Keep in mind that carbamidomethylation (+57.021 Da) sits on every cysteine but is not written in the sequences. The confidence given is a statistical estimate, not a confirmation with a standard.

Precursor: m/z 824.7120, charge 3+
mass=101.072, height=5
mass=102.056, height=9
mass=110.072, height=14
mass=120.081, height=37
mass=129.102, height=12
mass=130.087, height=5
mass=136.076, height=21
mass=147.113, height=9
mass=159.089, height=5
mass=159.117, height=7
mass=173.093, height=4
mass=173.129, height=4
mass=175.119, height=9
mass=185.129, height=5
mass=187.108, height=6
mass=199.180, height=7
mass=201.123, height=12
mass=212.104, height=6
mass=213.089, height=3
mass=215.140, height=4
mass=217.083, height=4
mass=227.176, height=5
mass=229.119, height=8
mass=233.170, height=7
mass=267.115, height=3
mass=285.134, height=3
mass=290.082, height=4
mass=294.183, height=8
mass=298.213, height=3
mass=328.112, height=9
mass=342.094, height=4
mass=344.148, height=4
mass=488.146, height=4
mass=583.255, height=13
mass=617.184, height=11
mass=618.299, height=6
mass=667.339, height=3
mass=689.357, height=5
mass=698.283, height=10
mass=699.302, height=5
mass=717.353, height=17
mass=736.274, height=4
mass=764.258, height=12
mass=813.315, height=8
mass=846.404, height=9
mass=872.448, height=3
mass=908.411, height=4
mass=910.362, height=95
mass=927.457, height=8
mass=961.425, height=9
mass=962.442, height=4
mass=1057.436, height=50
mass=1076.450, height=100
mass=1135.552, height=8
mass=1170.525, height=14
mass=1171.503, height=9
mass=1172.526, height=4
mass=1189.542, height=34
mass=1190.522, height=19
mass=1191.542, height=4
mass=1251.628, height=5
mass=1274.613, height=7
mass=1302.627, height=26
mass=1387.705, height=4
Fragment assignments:
147.113: y1 +K
294.183: y2 +F
583.255: y4 +CE
698.283: y5 +D
813.315: y6 +D
910.362: y7 +P
1057.436: y8 +F
1170.525: y9 +I
717.353: b7
846.404: b8 +E
961.425: b9 +D
1076.450: b10 +D
1189.542: b11 +L
1302.627: b12 +I
129.102: y1-18
130.087: y1-17
1171.503: b11-18
1172.526: b11-17
689.357: a7
173.129: internal TV-28
199.180: internal LI-28
201.123: internal TV
213.089: internal PD
227.176: internal LI
229.119: internal VE
290.082: internal CE
344.148: internal VED
488.146: internal PDDC
764.258: internal PDDCEF
102.056: imm. E
120.081: imm. F
Leading candidate: DRTSGTVEDDLIIFPDDCEFK (99%)
Error: -0.8 ppm | Explained intensity: 72% | Bond coverage: 13 of 20 | From protein: Proteasomal ubiquitin receptor ADRM1 (Adrm1, Q9JMB5) | Taxon: Rattus norvegicus

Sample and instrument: Origin (species): Rattus norvegicus. Sample details: material: primary hippocampal neurons, immunoprecipitate; time: 10 days in vitro. Digestion protease: trypsin. MS/MS acquired on Q Exactive HF-X. The peak lists were processed by MaxQuant, which moves fragments of known charge to their 1+ m/z.